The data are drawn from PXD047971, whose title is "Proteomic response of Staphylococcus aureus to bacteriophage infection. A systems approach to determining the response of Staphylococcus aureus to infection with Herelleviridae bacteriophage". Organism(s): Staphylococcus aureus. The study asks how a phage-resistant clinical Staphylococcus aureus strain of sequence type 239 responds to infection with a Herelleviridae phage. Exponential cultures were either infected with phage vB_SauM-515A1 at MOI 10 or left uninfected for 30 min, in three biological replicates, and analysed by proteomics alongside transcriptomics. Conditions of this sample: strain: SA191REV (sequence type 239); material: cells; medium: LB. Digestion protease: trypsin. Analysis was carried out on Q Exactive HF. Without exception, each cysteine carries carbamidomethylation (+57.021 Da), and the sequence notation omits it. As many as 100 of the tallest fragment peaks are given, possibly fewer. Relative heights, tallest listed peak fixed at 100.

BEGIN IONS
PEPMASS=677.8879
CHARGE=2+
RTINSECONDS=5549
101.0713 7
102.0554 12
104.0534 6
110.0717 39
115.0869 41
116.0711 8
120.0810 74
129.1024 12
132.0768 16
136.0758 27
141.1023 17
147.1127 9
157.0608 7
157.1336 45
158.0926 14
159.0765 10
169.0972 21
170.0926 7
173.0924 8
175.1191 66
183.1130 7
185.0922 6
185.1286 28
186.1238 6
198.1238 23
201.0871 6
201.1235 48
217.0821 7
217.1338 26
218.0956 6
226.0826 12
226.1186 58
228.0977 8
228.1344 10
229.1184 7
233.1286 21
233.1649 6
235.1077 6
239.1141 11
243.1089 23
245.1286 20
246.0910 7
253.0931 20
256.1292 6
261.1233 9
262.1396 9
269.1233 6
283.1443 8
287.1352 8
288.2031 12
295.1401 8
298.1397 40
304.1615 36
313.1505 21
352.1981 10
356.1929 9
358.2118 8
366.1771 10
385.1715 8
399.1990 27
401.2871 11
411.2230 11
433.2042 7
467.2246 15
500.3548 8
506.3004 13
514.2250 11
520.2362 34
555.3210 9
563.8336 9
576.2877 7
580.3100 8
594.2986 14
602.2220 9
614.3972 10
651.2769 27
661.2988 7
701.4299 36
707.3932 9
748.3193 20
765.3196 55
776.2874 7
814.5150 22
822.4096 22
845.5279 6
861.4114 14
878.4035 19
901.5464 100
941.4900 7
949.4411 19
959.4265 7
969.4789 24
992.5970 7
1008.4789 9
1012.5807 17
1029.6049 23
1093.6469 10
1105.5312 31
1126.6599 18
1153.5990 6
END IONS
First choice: DIPQSLSNVILR (prob. 0.99)
Calculated mass: 1353.7616 Da | Observed mass: 1353.761 Da
Fragment assignments: 101.0713: imm(Q); 158.0926: y1-NH3; 175.1191: y1; 201.1235: a2; 229.1184: b2; 288.2031: y2; 295.1401: PQS-H2O internal; 313.1505: PQS internal; 401.2871: y3; 500.3548: y4; 506.3004: y9-H2O^2+; 555.3210: y10-NH3^2+; 563.8336: y10^2+; 614.3972: y5; 701.4299: y6; 814.5150: y7; 901.5464: y8; 1012.5807: y9-NH3; 1029.6049: y9; 1126.6599: y10
Likely interfering peptide: NQITHIDFLAINMSEER (3+, m/z 677.67): 243.1089: b2; 304.1615: y2; 356.1929: b3; 433.2042: y3; 520.2362: y4; 594.2986: b5; 651.2769: y5; 765.3196: y6; 822.4096: b7; 878.4035: y7; 949.4411: y8; 969.4789: b8; 1153.5990: b10